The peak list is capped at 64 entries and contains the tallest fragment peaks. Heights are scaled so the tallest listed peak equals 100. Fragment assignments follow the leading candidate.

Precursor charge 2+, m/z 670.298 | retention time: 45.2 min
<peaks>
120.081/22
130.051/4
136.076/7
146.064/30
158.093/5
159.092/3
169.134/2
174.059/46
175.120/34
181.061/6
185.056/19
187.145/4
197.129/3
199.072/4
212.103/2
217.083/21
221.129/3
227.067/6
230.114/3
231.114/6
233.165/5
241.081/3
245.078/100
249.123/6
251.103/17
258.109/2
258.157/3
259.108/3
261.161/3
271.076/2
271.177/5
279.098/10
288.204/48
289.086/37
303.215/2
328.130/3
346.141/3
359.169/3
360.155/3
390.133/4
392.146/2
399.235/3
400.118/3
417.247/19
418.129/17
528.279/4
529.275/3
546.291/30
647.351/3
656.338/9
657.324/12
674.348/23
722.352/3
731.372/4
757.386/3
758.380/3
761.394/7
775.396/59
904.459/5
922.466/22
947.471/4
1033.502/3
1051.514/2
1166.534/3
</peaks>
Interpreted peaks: 175.120 -> y1 +R, 288.204 -> y2 +L, 417.247 -> y3 +E, 546.291 -> y4 +E, 674.348 -> y5 +Q, 775.396 -> y6 +T, 922.466 -> y7 +F, 1051.514 -> y8 +E, 1166.534 -> y9 +D, 174.059 -> b1 +[+42.0106]-M, 289.086 -> b2 +D, 418.129 -> b3 +E, 158.093 -> y1-17, 271.177 -> y2-17, 399.235 -> y3-18, 528.279 -> y4-18, 656.338 -> y5-18, 657.324 -> y5-17, 757.386 -> y6-18, 904.459 -> y7-18, 1033.502 -> y8-18, 271.076 -> b2-18, 400.118 -> b3-18, 146.064 -> a1, 390.133 -> a3, 212.103 -> TQ-18 internal, 217.083 -> DE-28 internal, 221.129 -> FT-28 internal, 227.067 -> DE-18 internal, 230.114 -> TQ internal, 231.114 -> FT-18 internal, 245.078 -> DE internal, 249.123 -> FT internal, 258.109 -> QE internal, 392.146 -> DEF internal, 120.081 -> imm F
Best candidate: [+42.0106]-MDEFTQEELR
Chance of being right: 0.99
Mods: acetylation on the N-terminus
Calculated mass: 1338.5762 Da
Species: Homo sapiens
Order taken from the database: none

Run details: Organism: Homo sapiens. The fragments were produced by HCD.